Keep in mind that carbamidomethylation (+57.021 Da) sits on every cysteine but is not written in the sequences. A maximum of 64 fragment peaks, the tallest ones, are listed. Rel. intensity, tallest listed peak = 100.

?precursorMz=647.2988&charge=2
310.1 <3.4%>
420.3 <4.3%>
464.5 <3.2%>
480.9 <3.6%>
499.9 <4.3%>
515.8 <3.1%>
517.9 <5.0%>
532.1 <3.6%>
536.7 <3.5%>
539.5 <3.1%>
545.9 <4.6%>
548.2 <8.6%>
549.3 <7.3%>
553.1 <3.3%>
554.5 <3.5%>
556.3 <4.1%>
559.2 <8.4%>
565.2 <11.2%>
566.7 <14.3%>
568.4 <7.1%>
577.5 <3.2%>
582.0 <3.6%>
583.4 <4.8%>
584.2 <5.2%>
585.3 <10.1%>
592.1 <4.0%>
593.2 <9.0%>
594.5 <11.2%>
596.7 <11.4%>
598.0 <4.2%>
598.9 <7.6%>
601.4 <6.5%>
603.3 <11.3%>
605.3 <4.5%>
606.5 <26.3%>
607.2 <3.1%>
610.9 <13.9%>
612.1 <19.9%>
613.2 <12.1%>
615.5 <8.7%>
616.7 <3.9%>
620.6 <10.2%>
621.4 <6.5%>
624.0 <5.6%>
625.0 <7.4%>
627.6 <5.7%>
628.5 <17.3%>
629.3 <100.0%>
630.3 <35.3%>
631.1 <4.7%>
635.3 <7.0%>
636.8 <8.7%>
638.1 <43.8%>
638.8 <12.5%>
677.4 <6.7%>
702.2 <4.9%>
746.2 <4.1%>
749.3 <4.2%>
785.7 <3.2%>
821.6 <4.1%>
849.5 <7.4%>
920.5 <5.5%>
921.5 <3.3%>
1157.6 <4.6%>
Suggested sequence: GTSQATAEGASGEK
Match probability: 98%
Modified residues: none | Molecular formula: C50H84N16O24 | Theoretical neutral mass: 1292.5844 Da | Error: -1.1 ppm | Intensity explained: 14% | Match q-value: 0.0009 | Observed mass: 1292.583 Da
Fragment assignments: 420.3 y4, 548.2 y6, 638.1 precursor-H2O++, 677.4 y7, 746.2 b8, 849.5 y9, 920.5 y10, 921.5 y10 isotope

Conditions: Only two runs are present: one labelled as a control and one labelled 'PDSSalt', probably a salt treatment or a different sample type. Digestion of the proteins employed trypsin. These are CID spectra. Expect fragment mass errors of up to 0.5 m/z.